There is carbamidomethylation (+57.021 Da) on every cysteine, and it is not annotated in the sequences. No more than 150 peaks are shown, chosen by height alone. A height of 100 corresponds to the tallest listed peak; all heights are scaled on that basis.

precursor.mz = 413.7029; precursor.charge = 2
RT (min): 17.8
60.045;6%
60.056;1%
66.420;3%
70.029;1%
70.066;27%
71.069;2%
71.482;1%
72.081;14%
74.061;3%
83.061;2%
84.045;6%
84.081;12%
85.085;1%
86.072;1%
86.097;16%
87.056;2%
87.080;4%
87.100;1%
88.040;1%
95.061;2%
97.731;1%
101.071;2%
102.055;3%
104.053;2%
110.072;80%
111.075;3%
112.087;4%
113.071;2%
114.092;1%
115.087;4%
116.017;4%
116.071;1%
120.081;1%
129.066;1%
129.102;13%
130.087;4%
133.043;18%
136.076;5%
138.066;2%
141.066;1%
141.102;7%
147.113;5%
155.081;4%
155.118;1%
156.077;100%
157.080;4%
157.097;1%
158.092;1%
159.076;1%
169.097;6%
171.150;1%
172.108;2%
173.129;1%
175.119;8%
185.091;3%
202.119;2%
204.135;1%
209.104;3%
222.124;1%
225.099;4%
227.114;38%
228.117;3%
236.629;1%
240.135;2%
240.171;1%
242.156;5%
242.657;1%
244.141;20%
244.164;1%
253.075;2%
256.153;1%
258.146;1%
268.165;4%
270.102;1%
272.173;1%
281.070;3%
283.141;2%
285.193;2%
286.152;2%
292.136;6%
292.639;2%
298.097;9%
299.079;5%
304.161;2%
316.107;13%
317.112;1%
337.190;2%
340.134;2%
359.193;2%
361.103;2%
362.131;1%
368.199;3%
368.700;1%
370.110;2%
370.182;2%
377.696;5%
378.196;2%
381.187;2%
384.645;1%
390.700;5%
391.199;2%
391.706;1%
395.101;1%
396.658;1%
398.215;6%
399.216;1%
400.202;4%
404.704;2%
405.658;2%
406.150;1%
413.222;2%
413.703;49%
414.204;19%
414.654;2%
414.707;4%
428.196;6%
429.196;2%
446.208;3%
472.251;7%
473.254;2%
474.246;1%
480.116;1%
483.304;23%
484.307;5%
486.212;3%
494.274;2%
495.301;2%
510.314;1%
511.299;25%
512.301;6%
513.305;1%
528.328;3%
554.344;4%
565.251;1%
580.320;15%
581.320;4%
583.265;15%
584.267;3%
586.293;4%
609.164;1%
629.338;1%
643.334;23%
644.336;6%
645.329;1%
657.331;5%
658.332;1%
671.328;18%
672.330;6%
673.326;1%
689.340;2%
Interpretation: SRPGLCH
Probability correct: 0.98
Modified residues: only the fixed ones
Theoretical neutral mass: 825.3916 Da
Intensity explained: 67%
Bond coverage: 5 of 6
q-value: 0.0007
Taxon: Mus musculus
Peptide ends: one end was not made by the enzyme
Stretches of unproven order: S1-R2
Assigned peaks: a(1) (60.045), P immonium (70.066), P immonium isotope (71.069), L/I immonium (86.097), L/I immonium isotope (87.100), H immonium (110.072), H immonium isotope (111.075), R-NH3 immonium (112.087), C(cam) immonium (133.043), y(1)-H2O (138.066), internal-PG (155.081), y(1) (156.077), y(1) isotope (157.080), b(2)-NH3 (227.114), b(2)-NH3 isotope (228.117), b(2) (244.141), b(5)^2+ (256.153), internal-PGL (268.165), y(5)^2+ (292.136), y(5)^2+ isotope (292.639), y(2)-H2O (298.097), y(2) (316.107), y(2) isotope (317.112), b(4)-NH3 (381.187), b(4) (398.215), b(4) isotope (399.216), parent^2+ (413.703), parent^2+ isotope (414.204), parent^2+ 2nd isotope (414.707), internal-PGLC (428.196), internal-PGLC isotope (429.196), a(5) (483.304), a(5) isotope (484.307), y(4) (486.212), b(5)-NH3 (494.274), b(5) (511.299), b(5) isotope (512.301), b(5) 2nd isotope (513.305), y(5) (583.265), y(5) isotope (584.267), a(6) (643.334), a(6) isotope (644.336), b(6) (671.328), b(6) isotope (672.330)

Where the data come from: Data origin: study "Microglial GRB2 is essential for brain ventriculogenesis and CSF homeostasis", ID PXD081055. The sample was taken from Mus musculus. The sample: material: whole brain; genotype: wild type (Grb2 fl/fl control). Protein cleavage by trypsin. For these measurements the instrument was Q Exactive Plus and fragmentation was done by HCD.